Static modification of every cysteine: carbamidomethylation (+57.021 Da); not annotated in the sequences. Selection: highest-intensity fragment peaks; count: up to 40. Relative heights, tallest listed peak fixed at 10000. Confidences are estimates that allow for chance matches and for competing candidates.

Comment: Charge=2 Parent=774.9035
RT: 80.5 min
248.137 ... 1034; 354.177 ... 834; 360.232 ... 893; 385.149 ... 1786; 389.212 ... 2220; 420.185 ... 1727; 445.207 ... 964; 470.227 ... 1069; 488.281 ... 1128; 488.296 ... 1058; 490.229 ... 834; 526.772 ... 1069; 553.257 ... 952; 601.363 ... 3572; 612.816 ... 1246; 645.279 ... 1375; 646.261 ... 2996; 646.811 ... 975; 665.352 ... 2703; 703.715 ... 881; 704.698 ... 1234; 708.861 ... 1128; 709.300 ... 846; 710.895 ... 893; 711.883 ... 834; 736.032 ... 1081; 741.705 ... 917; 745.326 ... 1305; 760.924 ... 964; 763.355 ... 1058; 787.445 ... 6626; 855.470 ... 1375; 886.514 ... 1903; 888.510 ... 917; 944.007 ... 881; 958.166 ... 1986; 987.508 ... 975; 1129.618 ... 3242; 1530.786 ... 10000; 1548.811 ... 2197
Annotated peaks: 389.212 is y3; 488.281 is y4; 601.363 is y5; 787.445 is y6; 886.514 is y7; 1129.618 is y9; 420.185 is b4; 645.279 is b6-H2O; 646.261 is b6-NH3; 745.326 is b7-NH3; 248.137 is a2
Candidate peptides:
#1 QFGSGWVWLVVDR	99%
Mods: none | Molecular formula: C74H105N19O18 | Monoisotopic mass: 1547.7885 Da | Bonds covered: 6 of 12 | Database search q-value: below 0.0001 | Residues the ladder does not order: Q1-S4, G5-W6, V11-R13

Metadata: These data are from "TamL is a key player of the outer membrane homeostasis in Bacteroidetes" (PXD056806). The sample is from Flavobacterium johnsoniae. Recorded for this sample: medium: CYE medium. enzyme=trypsin. Measurements were performed with timsTOF Pro as the instrument.